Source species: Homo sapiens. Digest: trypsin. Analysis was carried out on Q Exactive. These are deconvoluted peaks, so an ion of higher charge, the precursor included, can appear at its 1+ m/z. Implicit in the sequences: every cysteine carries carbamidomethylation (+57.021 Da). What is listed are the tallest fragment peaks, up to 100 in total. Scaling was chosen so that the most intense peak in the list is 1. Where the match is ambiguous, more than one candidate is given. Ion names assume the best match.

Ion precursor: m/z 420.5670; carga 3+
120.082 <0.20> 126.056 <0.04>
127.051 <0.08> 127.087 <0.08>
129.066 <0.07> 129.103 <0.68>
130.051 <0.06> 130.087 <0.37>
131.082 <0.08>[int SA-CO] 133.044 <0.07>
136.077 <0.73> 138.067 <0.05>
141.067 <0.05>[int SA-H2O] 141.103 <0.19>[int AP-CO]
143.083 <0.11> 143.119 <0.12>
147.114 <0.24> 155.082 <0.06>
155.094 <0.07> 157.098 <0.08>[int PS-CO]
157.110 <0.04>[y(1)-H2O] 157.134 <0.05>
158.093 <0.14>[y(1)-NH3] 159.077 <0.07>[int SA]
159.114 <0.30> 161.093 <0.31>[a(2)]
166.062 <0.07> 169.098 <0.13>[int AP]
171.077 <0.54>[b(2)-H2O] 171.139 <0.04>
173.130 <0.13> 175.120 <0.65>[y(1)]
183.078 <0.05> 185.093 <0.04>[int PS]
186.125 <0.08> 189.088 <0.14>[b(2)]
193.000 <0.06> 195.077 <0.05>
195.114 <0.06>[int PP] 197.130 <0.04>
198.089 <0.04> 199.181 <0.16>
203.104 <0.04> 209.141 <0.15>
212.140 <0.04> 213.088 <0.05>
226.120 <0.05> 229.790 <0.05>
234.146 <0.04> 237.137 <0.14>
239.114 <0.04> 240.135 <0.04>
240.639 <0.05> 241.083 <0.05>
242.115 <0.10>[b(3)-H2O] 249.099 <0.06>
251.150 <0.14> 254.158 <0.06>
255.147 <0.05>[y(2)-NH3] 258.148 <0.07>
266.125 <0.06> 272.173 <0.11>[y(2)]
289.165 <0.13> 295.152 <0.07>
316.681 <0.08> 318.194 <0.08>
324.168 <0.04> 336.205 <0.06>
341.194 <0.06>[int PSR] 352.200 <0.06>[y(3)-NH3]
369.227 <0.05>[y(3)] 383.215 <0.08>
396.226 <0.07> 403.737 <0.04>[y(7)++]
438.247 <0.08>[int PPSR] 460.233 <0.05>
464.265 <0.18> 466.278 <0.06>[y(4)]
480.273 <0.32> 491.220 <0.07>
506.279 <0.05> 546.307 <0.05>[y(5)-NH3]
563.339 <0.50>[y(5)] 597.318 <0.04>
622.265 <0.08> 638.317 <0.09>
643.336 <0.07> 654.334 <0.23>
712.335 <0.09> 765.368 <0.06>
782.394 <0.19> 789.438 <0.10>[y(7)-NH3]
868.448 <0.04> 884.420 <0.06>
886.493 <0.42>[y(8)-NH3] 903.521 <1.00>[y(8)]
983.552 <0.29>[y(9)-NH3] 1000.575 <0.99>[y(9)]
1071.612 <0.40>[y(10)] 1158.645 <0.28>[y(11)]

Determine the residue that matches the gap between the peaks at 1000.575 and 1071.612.
Taking the difference yields 71.037, in agreement with alanine (A), residue mass 71.037.

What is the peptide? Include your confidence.
TSAPPSRPPPPR
Match probability: 0.99

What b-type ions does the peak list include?
b2.

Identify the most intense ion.
The peak at m/z 903.521 belongs to y(8), i.e. the last 8 residues (PSRPPPPR), charge 1+.

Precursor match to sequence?
m/z calculated: 420.5667. Resulting error: +0.8 ppm.

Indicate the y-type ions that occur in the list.
y1, y2, y3, y4, y5, y7, y8, y9, y10 and y11.